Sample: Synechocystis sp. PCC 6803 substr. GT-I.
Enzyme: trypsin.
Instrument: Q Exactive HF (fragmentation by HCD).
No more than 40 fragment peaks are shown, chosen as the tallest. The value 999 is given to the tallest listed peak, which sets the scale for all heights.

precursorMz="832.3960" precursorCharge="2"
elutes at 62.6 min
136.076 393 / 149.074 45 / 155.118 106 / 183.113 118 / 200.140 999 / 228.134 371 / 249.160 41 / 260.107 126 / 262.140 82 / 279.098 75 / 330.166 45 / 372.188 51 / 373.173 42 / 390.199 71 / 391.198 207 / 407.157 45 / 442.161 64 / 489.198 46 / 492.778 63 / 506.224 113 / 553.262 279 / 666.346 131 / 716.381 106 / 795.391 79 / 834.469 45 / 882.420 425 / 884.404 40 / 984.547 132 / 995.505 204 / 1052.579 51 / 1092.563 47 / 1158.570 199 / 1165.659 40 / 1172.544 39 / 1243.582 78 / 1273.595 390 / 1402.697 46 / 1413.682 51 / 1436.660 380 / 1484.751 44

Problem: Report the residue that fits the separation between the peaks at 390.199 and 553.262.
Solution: The step is 163.063; tyrosine (Y) has residue mass 163.063 and matches it.

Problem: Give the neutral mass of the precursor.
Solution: With 1.00728 as the proton mass, (m/z − 1.00728) × 2 = 1662.777 Da.

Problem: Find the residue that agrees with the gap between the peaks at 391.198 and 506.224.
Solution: The spacing of 115.026 matches aspartate (D), whose residue mass is 115.027.

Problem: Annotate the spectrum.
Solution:
* 262.140 = y2 +DK
* 390.199 = y3 +Q
* 553.262 = y4 +Y
* 666.346 = y5 +I
* 795.391 = y6 +E
* 882.420 = y7 +S
* 995.505 = y8 +L
* 1158.570 = y9 +Y
* 1273.595 = y10 +D
* 1436.660 = y11 +Y
* 228.134 = b2 +NL
* 391.198 = b3 +Y
* 506.224 = b4 +D
* 372.188 = y3-H2O
* 373.173 = y3-NH3
* 489.198 = b4-NH3
* 200.140 = a2
* 279.098 = int YD
* 330.166 = int LSE
* 407.157 = int YQD
* 442.161 = int YDY
* 136.076 = Y immonium

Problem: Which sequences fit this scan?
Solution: NLYDYLSEIYQDK (99%)

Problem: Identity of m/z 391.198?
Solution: m/z 391.198 is due to b3, that is, the first 3 residues (NLY), charge 1+.

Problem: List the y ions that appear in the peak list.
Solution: y2, y3, y4, y5, y6, y7, y8, y9, y10 and y11.

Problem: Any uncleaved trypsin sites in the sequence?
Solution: No site was missed.